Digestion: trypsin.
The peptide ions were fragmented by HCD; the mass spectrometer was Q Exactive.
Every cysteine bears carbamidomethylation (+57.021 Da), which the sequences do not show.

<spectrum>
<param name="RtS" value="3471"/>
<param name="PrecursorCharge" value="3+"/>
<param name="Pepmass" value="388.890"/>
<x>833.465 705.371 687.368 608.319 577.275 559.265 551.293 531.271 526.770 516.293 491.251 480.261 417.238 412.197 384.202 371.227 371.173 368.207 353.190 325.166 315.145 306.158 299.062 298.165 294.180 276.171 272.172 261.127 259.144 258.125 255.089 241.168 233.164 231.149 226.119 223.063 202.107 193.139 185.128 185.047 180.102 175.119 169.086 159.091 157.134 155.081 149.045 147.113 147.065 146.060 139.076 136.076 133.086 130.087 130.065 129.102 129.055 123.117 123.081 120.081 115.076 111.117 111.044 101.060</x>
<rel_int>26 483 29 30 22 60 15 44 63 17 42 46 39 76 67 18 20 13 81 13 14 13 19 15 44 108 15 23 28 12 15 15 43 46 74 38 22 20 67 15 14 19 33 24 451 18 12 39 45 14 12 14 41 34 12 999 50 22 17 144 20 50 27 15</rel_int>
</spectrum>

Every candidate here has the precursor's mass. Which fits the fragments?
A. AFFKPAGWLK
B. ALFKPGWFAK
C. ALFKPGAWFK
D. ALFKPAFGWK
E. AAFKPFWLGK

Answer: C

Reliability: 99%
Identified fragments:
120.08 imm. F
129.10 y1-H2O
130.09 y1-NH3
147.11 y1
157.13 a2
159.09 imm. W
185.13 b2
226.12 int. PGA
276.17 y2-H2O
294.18 y2
315.15 int. GAW
353.19 y6²⁺
412.20 int. PGAW
417.24 y7²⁺
480.26 y3
551.29 y4
559.27 int. PGAWF
608.32 y5
705.37 y6
833.47 y7